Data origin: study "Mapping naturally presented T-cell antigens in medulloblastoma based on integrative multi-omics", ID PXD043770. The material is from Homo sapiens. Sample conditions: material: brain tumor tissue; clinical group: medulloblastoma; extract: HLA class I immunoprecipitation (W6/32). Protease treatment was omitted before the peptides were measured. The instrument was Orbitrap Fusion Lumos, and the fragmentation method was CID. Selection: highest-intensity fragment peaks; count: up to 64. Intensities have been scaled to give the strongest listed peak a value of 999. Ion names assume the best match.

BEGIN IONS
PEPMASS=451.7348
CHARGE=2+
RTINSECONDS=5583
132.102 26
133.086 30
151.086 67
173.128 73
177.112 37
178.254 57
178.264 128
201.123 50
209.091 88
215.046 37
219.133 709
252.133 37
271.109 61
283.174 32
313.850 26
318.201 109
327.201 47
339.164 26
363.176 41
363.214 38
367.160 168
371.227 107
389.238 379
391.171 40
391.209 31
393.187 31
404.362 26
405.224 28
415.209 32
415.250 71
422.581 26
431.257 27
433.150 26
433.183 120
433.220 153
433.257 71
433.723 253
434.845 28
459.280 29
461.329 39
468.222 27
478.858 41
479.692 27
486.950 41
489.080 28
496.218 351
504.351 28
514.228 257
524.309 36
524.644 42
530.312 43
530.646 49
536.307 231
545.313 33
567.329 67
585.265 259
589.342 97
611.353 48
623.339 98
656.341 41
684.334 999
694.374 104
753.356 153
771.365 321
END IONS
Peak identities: y1 (132.102) | y2-18 (201.123) | b2 (209.091) | y2 (219.133) | a3 (252.133) | y3 (318.201) | a4 (339.164) | b4 (367.160) | y4-18 (371.227) | y4 (389.238) | b5-18 (496.218) | b5 (514.228) | y5 (536.307) | b6 (585.265) | y6 (623.339) | a7 (656.341) | b7 (684.334) | y7 (694.374) | b8-18 (753.356) | b8 (771.365)
Plausible peptides:
1. [-17.0265]-QPASFAVSL	0.99
Modifications: cyclisation to pyroglutamate on the N-terminus; Calculated monoisotopic mass: 901.4545 Da; Mass error: +0.6 ppm; Share of listed intensity explained: 66%; Cleavages seen: 7 of 8; Protein match: Filamin-A (FLNA, P21333); Position in protein: 2349-2357; Stretches of unproven order: Q1-P2